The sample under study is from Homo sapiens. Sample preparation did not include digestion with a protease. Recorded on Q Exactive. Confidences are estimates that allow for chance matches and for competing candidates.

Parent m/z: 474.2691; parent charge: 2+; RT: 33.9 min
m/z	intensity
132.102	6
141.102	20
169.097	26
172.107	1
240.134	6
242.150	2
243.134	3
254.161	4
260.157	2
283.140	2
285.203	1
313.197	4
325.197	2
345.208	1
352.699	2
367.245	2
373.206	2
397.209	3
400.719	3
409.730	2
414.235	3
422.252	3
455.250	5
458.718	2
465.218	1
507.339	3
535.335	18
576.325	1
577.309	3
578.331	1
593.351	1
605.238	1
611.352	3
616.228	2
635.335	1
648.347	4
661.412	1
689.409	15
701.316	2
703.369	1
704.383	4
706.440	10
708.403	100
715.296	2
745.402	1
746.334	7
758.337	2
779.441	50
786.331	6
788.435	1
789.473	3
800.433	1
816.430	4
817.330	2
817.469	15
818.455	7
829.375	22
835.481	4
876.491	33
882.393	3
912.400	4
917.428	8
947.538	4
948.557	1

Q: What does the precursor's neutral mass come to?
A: A neutral mass of 946.524 Da follows from (m/z − 1.00728) × 2.

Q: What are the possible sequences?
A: APAPRPPEL (0.99)

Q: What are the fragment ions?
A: 708.403 y6; 779.441 y7; 876.491 y8; 169.097 b2; 141.102 a2; 240.134 b3; 132.102 y1; 455.250 y4; 254.161 PR internal; 816.430 b8; 577.309 PRPPE internal; 243.134 y2-18; 611.352 y5; 422.252 PAPR internal; 325.197 APR internal
Looks chimeric with: LPRPAPGQL, charge 2, m/z 474.79; its peaks: 367.245 b3; 414.235 y4; 535.335 b5; 689.409 b7; 817.469 b8; 835.481 y8